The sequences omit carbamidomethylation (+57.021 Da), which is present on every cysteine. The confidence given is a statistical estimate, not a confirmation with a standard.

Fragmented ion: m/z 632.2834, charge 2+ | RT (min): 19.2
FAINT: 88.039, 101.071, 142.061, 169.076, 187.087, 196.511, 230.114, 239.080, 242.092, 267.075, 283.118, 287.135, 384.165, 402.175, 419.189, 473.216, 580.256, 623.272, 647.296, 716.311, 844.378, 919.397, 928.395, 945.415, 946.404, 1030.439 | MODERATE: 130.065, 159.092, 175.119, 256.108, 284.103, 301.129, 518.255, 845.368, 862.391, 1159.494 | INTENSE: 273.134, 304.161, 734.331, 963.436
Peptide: NWTQSEVDER [99%]
Mods: none
Mass error: -0.4 ppm
Bond coverage: 8 of 9
Residues the ladder does not order: N1-W2
Fragment matches:
immonium D: 88.04
immonium Q: 101.07
immonium W: 159.09
y1: 175.12
TQ internal: 230.11
a2: 273.13
b2-H2O: 283.12
b2-NH3: 284.10
y2-NH3: 287.14
b2: 301.13
y2: 304.16
b3-H2O: 384.17
b3: 402.18
y3: 419.19
y8-H2O++: 473.22
y4: 518.26
prec-H2O++: 623.27
y5: 647.30
y6-H2O: 716.31
y6: 734.33
y7-H2O: 844.38
b7: 845.37
y7: 862.39
y8-H2O: 945.42
y8-NH3: 946.40
y8: 963.44

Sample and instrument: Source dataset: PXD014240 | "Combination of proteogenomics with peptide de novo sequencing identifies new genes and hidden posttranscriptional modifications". The sample was sourced from Sordaria macrospora. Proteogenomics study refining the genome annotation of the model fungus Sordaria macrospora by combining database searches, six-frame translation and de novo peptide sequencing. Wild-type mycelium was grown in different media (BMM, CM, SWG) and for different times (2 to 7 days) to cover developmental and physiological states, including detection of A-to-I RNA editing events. Sample details: strain: R19027 (wild type); genotype: wild type; genome: PRJNA391581; material: mycelium; time: 7 days; medium: BMM liquid medium; method: trypsin digestion, pH 8. Proteins were proteolysed with trypsin.